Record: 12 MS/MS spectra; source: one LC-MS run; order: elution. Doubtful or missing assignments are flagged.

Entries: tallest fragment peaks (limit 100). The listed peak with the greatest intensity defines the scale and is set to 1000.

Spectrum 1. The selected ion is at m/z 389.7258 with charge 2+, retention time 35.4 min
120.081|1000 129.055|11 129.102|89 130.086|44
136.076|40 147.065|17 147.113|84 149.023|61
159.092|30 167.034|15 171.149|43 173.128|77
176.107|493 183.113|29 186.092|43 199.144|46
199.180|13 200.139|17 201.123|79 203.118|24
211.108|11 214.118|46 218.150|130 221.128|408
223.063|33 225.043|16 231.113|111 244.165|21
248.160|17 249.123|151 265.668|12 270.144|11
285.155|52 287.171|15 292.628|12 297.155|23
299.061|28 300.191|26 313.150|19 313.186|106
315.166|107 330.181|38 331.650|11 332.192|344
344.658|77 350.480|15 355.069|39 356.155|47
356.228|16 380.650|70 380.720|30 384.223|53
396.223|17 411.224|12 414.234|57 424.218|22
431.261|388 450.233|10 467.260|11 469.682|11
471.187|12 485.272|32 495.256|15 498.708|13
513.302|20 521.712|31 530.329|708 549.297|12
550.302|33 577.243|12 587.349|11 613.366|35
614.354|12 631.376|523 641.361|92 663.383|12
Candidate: FTVVNAK
Chance of being right: 98%
Modifications: none
Elemental formula: C36H59N9O10
Order not fixed by the main ion series: none
Assigned peaks: [(120.081, "imm F"), (530.329, "y5"), (631.376, "y6"), (221.128, "a2"), (431.261, "y4"), (332.192, "y3"), (249.123, "b2"), (218.150, "y2"), (231.113, "b2-18"), (315.166, "y3-17"), (313.186, "int VVN"), (129.102, "y1-18"), (147.113, "y1"), (201.123, "y2-17"), (414.234, "y4-17"), (384.223, "int VVNA"), (285.155, "int VNA"), (199.144, "int VV"), (214.118, "int VN"), (130.086, "y1-17"), (171.149, "int VV-28"), (330.181, "b3-18"), (613.366, "y6-18"), (380.720, "parent-18(2+)"), (300.191, "int TVV"), (513.302, "y5-17"), (200.139, "y2-18"), (265.668, "y5(2+)"), (614.354, "y6-17")]

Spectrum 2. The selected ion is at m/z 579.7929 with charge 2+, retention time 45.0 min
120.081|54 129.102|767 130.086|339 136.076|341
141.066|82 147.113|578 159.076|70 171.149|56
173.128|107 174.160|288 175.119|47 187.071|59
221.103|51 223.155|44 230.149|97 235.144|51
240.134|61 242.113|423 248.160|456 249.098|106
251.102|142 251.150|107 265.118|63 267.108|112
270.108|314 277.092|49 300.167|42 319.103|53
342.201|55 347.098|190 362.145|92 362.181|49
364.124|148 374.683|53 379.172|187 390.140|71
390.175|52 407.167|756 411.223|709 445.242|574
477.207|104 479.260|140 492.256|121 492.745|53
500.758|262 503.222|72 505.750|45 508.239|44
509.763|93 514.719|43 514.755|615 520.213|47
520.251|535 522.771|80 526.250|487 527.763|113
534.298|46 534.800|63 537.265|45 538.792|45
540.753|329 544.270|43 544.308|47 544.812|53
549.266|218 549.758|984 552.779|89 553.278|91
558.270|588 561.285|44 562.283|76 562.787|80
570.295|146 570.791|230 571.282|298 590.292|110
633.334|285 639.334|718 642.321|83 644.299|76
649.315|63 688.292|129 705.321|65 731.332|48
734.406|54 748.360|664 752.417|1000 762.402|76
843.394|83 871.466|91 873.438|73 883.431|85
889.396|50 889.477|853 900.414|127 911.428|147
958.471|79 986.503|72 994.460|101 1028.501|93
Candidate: [Gln->pyro-Glu]-QHLIESGYTK
Chance of being right: 35%
Assigned peaks: [(129.102, "y1-18"), (411.223, "y3"), (748.360, "b7"), (147.113, "y1"), (248.160, "y2"), (136.076, "imm Y"), (130.086, "y1-17"), (571.282, "parent-17(2+)"), (570.791, "parent-18(2+)"), (911.428, "b8"), (249.098, "b2"), (994.460, "b9-18"), (230.149, "y2-18"), (883.431, "a8"), (374.683, "b7(2+)"), (221.103, "a2"), (362.181, "b3"), (731.332, "b7-17"), (537.265, "y5-18")]

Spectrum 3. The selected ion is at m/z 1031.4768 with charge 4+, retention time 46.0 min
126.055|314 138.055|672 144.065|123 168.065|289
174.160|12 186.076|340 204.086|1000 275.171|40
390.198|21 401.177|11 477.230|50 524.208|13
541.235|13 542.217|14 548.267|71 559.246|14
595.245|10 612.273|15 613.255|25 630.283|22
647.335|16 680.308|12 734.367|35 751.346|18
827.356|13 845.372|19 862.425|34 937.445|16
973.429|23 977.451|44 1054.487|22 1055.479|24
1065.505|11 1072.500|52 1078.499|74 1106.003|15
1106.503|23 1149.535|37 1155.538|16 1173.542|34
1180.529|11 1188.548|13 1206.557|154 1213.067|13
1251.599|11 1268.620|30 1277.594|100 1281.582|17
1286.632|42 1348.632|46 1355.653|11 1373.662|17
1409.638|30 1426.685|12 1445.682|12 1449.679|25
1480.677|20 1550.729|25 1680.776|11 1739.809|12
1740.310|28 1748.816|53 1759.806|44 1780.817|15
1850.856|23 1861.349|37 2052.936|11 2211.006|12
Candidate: unidentified

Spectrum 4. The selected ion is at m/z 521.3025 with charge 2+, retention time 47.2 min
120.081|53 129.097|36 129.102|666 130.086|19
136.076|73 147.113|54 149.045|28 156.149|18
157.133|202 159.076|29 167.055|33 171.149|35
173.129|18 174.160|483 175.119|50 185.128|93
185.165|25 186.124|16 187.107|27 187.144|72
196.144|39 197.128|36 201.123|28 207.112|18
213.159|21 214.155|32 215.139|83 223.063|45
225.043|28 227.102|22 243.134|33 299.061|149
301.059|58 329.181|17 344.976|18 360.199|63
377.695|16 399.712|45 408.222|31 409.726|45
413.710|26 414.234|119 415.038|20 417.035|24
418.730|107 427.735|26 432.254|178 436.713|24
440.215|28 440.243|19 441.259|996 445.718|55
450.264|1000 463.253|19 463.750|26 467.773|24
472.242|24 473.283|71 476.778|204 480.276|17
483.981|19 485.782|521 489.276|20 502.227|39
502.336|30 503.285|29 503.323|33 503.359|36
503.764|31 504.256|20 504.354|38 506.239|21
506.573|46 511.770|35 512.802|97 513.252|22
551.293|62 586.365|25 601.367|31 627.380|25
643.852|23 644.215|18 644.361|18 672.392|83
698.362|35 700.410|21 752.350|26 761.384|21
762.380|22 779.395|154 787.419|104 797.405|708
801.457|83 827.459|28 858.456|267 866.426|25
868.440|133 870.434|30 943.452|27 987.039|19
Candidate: unassigned

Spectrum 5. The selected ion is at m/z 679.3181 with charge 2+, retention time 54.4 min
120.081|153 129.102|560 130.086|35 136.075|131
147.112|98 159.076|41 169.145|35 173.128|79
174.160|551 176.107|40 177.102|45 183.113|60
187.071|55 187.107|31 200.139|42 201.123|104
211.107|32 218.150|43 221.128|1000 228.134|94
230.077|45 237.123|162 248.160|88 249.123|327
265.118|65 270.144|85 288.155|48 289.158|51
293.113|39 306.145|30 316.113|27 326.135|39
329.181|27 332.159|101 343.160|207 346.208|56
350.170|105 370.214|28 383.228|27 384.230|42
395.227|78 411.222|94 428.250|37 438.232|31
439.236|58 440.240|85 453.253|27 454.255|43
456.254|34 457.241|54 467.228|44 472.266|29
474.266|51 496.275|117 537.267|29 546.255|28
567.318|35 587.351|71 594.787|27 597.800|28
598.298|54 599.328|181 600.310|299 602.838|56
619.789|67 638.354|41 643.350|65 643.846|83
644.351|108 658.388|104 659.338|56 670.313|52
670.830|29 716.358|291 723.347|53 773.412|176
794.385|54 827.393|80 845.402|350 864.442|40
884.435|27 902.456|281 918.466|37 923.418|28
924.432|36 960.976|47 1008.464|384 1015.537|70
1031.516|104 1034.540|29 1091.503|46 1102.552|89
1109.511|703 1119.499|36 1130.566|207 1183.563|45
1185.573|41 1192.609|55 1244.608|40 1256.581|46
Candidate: TFTYEGYTFTK
Chance of being right: 99%
Modifications: none
Elemental formula: C65H88N12O20
Order not fixed by the main ion series: none
Assigned peaks: [(221.128, "a2"), (1109.511, "y9"), (129.102, "y1-18"), (1008.464, "y8"), (845.402, "y7"), (249.123, "b2"), (716.358, "y6"), (237.123, "int TY-28"), (120.081, "imm F"), (136.075, "imm Y"), (496.275, "y4"), (350.170, "b3"), (332.159, "b3-18"), (147.112, "y1"), (248.160, "y2"), (827.393, "y7-18"), (395.227, "y3"), (619.789, "y10-18(2+)"), (265.118, "int TY"), (659.338, "y5"), (187.071, "int EG"), (670.313, "parent-18(2+)"), (1256.581, "y10"), (1091.503, "y9-18"), (159.076, "int EG-28"), (293.113, "int YE"), (130.086, "y1-17"), (546.255, "y9-18(2+)")]
Probably mixed in: LNDLEDALQQAK [z=2] - y2 218.150, b2 228.134, b3 343.160, y3 346.208, y4 474.266, y5 587.351, y6 658.388, y7 773.412, b8 884.435, y8 902.456, y9 1015.537, y10 1130.566, y11 1244.608

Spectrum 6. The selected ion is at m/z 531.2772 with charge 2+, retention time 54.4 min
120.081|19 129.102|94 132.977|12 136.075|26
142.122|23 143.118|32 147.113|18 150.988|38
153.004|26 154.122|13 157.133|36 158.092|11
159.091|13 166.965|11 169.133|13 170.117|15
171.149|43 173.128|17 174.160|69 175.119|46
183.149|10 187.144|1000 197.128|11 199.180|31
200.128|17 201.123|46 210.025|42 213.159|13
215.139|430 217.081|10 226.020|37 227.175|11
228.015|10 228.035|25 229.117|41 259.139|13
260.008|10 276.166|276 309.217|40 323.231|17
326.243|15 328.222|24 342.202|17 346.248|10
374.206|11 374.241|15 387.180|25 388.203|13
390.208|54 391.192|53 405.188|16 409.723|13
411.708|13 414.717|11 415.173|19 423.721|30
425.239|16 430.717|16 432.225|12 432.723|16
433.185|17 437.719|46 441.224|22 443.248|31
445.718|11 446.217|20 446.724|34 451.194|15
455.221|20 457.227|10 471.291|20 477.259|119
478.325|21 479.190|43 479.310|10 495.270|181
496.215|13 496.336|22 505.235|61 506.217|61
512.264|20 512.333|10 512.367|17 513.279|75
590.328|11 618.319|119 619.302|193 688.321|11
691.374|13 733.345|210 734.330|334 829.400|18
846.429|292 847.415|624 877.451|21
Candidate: TIIDTNGAEK
Chance of being right: 45%
Assigned peaks: [(187.144, "a2"), (847.415, "y8"), (215.139, "b2"), (734.330, "y7"), (619.302, "y6"), (129.102, "y1-18"), (201.123, "int ID-28"), (229.117, "int ID"), (199.180, "int II-28"), (443.248, "b4"), (328.222, "b3"), (829.400, "y8-18"), (147.113, "y1"), (342.202, "int IID"), (425.239, "b4-18"), (227.175, "int II"), (197.128, "b2-18"), (217.081, "int DT")]

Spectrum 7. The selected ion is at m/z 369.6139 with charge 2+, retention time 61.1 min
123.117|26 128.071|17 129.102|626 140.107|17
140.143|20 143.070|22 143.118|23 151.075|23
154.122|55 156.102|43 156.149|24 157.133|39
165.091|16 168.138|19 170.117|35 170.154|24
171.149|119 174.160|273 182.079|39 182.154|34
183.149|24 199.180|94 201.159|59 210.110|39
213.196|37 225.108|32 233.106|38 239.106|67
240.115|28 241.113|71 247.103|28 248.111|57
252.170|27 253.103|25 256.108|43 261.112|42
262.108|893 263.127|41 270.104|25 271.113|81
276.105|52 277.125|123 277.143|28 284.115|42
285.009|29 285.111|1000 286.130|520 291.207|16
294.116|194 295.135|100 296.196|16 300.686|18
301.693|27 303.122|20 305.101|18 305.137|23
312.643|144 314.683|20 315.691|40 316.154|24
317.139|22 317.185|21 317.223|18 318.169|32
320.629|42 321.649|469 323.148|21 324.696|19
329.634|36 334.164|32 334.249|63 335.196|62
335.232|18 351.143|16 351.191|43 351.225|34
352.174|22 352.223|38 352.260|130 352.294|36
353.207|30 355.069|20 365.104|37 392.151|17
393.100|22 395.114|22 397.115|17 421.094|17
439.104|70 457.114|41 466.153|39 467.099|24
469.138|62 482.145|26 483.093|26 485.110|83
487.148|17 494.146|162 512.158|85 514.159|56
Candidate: unassigned

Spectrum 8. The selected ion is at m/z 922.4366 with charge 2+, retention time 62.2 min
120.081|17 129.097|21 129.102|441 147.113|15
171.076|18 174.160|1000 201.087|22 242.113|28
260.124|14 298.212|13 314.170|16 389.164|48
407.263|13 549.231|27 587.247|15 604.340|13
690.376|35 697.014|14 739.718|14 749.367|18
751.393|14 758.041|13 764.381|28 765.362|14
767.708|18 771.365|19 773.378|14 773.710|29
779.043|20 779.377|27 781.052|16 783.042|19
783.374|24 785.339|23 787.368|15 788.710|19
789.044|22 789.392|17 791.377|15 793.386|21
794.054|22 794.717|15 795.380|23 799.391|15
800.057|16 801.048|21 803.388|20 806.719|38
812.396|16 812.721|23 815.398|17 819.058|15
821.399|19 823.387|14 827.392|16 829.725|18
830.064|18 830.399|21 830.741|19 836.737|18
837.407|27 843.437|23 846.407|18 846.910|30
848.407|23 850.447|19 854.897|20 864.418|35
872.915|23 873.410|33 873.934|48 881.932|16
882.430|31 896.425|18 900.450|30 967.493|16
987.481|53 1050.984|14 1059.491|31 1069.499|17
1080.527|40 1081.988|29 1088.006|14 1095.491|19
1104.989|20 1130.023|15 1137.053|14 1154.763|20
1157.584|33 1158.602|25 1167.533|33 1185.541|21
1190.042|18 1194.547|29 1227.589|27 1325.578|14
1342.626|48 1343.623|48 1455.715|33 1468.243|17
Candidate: STAEIDFNNTTNEFLK
Chance of being right: 90%
Modifications: none
Elemental formula: C80H122N20O30
From protein: Uncharacterized protein (JH395_15875, A0AAX1KDY5)
Residues: 78-93
Order not fixed by the main ion series: S1-A3, N8-T10, T11-E13, F14-L15
Assigned peaks: [(129.102, "y1-18"), (1343.623, "y11 M+1"), (1342.626, "y11"), (389.164, "b4"), (1080.527, "y9"), (1455.715, "y12"), (242.113, "b3-18"), (1227.589, "y10"), (171.076, "b2-18"), (120.081, "imm F"), (147.113, "y1"), (1325.578, "y11-17"), (751.393, "y6"), (260.124, "b3"), (407.263, "y3")]
Probably mixed in: AILASDLGISPANDGSAIR [z=2] - b3 298.212, y9 900.450, y10 987.481, y12 1157.584

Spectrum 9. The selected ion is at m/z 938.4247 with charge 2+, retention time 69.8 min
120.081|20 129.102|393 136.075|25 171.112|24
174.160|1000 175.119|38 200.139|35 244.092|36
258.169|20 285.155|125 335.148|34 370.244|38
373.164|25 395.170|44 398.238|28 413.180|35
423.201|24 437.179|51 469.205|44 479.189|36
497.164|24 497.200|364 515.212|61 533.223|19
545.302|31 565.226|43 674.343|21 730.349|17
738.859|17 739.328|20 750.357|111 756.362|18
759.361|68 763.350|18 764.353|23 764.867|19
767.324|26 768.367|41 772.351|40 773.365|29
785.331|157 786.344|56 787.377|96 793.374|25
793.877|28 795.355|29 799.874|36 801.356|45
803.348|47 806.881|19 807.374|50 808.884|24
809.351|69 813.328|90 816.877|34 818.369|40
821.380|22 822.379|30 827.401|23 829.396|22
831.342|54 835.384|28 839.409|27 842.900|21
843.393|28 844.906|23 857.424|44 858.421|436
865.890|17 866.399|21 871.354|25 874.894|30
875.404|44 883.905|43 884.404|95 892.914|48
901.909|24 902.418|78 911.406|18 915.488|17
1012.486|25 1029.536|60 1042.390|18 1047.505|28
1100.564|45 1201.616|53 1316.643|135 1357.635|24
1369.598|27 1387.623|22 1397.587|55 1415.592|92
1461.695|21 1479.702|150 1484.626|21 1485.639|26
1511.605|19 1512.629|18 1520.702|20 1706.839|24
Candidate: unidentified

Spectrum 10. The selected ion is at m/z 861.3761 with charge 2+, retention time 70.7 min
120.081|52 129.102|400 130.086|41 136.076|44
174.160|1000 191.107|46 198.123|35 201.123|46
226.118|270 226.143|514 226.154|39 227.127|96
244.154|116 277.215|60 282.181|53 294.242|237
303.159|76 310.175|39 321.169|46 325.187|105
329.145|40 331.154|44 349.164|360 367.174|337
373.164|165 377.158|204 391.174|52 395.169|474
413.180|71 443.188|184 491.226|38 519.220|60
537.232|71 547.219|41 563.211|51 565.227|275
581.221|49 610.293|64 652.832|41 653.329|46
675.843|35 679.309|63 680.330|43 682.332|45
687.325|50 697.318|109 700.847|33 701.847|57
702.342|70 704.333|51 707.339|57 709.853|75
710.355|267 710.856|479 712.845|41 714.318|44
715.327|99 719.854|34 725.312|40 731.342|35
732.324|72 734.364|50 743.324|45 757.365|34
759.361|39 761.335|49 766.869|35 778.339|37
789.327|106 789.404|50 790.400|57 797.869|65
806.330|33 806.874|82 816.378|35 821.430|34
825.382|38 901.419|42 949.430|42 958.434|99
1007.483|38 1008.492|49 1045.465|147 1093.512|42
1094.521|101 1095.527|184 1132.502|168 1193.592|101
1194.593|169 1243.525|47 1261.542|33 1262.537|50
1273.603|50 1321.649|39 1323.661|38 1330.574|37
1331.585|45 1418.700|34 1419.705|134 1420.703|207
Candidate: no peptide assigned

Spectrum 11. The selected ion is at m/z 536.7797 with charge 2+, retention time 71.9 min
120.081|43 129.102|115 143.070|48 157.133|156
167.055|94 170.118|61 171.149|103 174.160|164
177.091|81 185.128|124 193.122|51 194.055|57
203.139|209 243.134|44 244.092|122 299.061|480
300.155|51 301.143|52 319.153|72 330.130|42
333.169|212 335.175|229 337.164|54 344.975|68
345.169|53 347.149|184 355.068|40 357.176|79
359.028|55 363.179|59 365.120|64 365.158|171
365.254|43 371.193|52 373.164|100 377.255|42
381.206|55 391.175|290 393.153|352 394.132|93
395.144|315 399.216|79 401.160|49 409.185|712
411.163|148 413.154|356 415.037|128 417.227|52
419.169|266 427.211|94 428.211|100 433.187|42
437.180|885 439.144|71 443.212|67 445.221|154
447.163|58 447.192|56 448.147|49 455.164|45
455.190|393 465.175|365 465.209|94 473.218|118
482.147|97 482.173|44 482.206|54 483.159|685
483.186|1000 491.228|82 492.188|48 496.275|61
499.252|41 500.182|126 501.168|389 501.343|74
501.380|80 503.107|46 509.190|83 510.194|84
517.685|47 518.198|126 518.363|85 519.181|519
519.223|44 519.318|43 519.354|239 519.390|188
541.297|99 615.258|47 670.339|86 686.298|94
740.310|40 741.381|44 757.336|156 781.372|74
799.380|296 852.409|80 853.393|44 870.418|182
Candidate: ALDQLEEALA
Chance of being right: 90%
Modifications: none
Elemental formula: C46H77N11O18
Order not fixed by the main ion series: A1-L2, L9-A10
Assigned peaks: [(799.380, "b7"), (203.139, "y2"), (870.418, "b8"), (157.133, "a2"), (185.128, "b2"), (428.211, "b4"), (541.297, "b5"), (670.339, "b6"), (852.409, "b8-18"), (781.372, "b7-18"), (300.155, "b3"), (853.393, "b8-17")]

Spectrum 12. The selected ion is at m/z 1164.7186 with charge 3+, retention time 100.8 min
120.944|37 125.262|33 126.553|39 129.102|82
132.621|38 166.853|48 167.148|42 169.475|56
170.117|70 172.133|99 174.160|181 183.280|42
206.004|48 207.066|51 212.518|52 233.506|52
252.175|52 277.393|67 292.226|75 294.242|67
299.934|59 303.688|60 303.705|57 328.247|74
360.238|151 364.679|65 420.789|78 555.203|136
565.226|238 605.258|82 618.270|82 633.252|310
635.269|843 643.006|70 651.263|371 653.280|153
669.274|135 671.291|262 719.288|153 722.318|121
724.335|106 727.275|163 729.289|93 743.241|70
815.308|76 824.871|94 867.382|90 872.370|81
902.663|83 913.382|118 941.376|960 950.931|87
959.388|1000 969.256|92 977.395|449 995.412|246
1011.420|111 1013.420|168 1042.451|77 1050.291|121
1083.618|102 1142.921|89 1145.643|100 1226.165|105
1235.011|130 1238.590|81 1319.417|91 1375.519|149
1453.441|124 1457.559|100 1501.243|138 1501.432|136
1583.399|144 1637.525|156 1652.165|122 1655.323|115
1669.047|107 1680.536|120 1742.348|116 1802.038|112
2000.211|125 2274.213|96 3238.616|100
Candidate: unassigned

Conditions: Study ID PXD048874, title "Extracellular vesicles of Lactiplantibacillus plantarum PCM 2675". Sample details: organism: Lactiplantibacillus plantarum; strain: PCM 2675; material: extracellular vesicles; medium: MRS agar. enzyme=trypsin. Instrument for these spectra: Q Exactive HF.